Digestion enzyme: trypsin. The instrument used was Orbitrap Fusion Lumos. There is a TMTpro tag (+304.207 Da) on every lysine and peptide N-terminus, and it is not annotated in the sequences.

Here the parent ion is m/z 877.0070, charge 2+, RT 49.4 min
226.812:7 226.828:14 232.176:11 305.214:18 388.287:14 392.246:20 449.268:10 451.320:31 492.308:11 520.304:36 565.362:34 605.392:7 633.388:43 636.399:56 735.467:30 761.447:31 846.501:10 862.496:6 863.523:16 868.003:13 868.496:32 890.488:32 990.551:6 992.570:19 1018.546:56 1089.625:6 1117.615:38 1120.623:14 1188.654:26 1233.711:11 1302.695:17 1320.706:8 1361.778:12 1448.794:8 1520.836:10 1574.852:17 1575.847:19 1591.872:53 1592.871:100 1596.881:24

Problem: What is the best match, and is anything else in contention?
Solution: SGALQEQVANK
How sure: 99%

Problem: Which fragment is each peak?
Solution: 305.214 (tag ion) | 392.246 (b1) | 449.268 (b2) | 451.320 (y1) | 492.308 (a3) | 520.304 (b3) | 565.362 (y2) | 605.392 (a4) | 633.388 (b4) | 636.399 (y3) | 735.467 (y4) | 761.447 (b5) | 846.501 (y5-NH3) | 862.496 (a6) | 863.523 (y5) | 868.003 (p-H2O^2) | 868.496 (p-NH3^2) | 890.488 (b6) | 990.551 (a7) | 992.570 (y6) | 1018.546 (b7) | 1089.625 (a8) | 1117.615 (b8) | 1120.623 (y7) | 1188.654 (b9) | 1233.711 (y8) | 1302.695 (b10) | 1361.778 (y10)

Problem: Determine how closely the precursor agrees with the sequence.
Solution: The calculated m/z is 877.0086, so the error is -1.9 ppm.

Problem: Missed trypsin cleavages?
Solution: There are none.

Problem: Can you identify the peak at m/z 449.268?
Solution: The m/z 449.268 peak is b2, meaning the first 2 residues (SG), charge 1+.